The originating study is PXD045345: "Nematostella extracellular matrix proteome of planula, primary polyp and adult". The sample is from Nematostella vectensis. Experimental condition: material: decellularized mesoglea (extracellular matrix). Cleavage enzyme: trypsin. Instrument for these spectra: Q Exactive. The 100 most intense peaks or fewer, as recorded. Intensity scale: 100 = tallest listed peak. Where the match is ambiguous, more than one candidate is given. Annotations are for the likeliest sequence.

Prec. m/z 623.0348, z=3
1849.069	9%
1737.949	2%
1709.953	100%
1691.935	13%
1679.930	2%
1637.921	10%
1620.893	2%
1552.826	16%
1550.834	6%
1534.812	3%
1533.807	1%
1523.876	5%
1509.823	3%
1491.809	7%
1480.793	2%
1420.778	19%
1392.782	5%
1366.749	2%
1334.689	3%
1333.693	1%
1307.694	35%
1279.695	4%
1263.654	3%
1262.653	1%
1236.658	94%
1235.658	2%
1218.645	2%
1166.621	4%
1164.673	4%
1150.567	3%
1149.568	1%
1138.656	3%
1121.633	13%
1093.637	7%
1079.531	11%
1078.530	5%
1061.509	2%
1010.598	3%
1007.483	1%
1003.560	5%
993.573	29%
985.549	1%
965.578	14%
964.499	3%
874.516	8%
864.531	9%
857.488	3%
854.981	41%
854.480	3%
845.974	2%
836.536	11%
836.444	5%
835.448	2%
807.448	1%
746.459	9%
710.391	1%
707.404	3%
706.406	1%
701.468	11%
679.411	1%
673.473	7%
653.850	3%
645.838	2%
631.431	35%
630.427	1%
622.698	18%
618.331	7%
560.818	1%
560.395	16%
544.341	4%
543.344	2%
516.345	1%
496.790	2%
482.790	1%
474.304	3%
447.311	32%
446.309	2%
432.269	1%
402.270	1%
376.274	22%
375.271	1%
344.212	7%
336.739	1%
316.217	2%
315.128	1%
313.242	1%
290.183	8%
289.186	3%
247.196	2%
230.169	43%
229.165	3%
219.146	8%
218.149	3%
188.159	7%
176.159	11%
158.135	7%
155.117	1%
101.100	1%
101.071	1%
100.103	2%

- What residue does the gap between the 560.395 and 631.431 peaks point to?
  The residue mass of alanine (A) is 71.037, which matches the gap of 71.036.

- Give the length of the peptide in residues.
  The peptide has 10 residues.

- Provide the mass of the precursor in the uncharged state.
  1866.083 Da; that is (m/z − 1.00728) times 3.

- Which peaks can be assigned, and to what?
  376.274 is y1 +K[TMT6plex] | 447.311 is y2 +A | 560.395 is y3 +L | 631.431 is y4 +A | 316.217 is y4++ | 746.459 is y5 +D | 1166.621 is y8 +QEY | 1523.876 is y9 +K[TMT6plex] | 344.212 is b1 +[TMT6plex]-N | 701.468 is b2 +K[TMT6plex] | 1121.633 is b5 +QEY | 1236.658 is b6 +D | 1307.694 is b7 +A | 1420.778 is b8 +L | 1491.809 is b9 +A | 1218.645 is b6-H2O | 645.838 is b7-NH3++ | 673.473 is a2 | 1093.637 is a5 | 1279.695 is a7 | 1392.782 is a8 | 101.071 is immonium Q | 230.169 is cleaved tag

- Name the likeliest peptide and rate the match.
  [TMT6plex]-NK[TMT6plex]QEYDALAK[TMT6plex]
Conf.: almost certain, 98%